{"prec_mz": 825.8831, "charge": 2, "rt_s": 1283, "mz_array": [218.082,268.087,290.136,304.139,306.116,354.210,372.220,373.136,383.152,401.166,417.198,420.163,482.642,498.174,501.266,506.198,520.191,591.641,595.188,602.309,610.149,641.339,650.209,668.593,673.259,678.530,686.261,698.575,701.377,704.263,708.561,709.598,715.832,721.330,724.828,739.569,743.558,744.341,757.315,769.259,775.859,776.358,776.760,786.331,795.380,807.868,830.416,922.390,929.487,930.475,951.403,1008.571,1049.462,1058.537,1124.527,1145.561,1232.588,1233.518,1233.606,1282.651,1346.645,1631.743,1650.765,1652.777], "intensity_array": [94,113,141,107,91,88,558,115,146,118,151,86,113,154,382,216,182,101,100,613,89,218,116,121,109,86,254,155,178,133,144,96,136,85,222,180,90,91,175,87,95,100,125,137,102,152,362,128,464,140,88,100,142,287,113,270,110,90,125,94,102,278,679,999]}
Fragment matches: 372.220 = y3 +PQK, 501.266 = y4 +E, 602.309 = y5 +T, 701.377 = y6 +V, 830.416 = y7 +E, 929.487 = y8 +V, 1058.537 = y9 +E, 1145.561 = y10 +S, 1232.588 = y11 +S, 724.828 = y13²⁺ +SE, 290.136 = b3 +TTS, 506.198 = b5 +ES, 1049.462 = b10, 354.210 = y3-H2O, 715.832 = y13-H2O²⁺, 401.166 = b4-H2O, 704.263 = b7-H2O, 1650.765 = precursor
Proposed sequence: TTSESSEVEVTEPQK, 99%
PTMs: none; Formula: C67H111N17O31; Monoisotopic mass: 1649.7632 Da; Explained intensity: 44%; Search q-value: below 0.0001

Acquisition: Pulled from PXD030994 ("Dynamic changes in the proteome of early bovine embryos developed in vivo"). Material from Bos taurus was analysed. Sample conditions: strain: Holstein (donor dams); material: pooled embryos; setting: developed in vivo; time: blastocyst. Proteolytic enzyme: trypsin. Mass spectrometer used: timsTOF Pro.